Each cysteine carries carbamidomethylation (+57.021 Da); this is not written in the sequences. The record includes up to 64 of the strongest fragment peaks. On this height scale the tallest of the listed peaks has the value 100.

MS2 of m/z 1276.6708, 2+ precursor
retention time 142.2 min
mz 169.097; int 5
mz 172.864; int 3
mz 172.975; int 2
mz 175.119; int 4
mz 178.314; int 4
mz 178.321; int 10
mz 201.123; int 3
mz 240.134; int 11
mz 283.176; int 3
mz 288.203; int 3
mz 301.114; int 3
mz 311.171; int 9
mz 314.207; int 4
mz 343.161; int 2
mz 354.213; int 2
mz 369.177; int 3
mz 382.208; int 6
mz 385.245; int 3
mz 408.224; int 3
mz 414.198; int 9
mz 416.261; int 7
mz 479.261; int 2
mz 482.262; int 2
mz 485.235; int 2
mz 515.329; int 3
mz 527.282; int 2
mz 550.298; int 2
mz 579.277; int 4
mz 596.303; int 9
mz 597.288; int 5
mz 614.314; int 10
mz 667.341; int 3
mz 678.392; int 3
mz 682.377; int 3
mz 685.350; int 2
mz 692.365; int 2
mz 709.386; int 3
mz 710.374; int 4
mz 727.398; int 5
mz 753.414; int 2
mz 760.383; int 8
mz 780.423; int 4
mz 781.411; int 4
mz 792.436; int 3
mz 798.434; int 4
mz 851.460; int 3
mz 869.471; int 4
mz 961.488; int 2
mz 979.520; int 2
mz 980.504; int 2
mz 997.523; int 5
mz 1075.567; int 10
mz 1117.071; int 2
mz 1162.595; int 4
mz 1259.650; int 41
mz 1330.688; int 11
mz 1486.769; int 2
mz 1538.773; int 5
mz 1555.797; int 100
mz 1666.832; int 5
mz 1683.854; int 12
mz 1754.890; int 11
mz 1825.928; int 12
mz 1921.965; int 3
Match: SLLANDLAAQPQAPSPWNYVQIR
Match confidence: 50%
Could also be: SLLANDIAAQPQAPSPWNYVQIR (50%)
Precursor neutral mass: 2551.327 Da
Identified fragments, taking the likeliest candidate: 175.119 y1; 288.203 y2; 416.261 y3; 515.329 y4; 678.392 y5; 792.436 y6; 1075.567 y8; 1162.595 y9; 1259.650 y10; 1330.688 y11; 1555.797 y13; 1683.854 y14; 1754.890 y15; 1825.928 y16; 201.123 b2; 314.207 b3; 385.245 b4; 614.314 b6; 727.398 b7; 798.434 b8; 869.471 b9; 997.523 b10; 961.488 y7-NH3; 1538.773 y13-NH3; 1666.832 y14-NH3; 482.262 b5-NH3; 596.303 b6-H2O; 597.288 b6-NH3; 709.386 b7-H2O; 710.374 b7-NH3; 780.423 b8-H2O; 781.411 b8-NH3; 851.460 b9-H2O; 979.520 b10-H2O; 980.504 b10-NH3; 169.097 internal AP; 301.114 internal AND; 343.161 internal NDL; 414.198 internal LAND

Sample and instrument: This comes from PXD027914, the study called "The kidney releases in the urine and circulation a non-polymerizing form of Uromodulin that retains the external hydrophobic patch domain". The sample: organism: Homo sapiens; method: Orbitrap Fusion Lumos, trypsin digest, EThcD. Enzymatic digestion was performed using trypsin. The fragments were produced by HCD.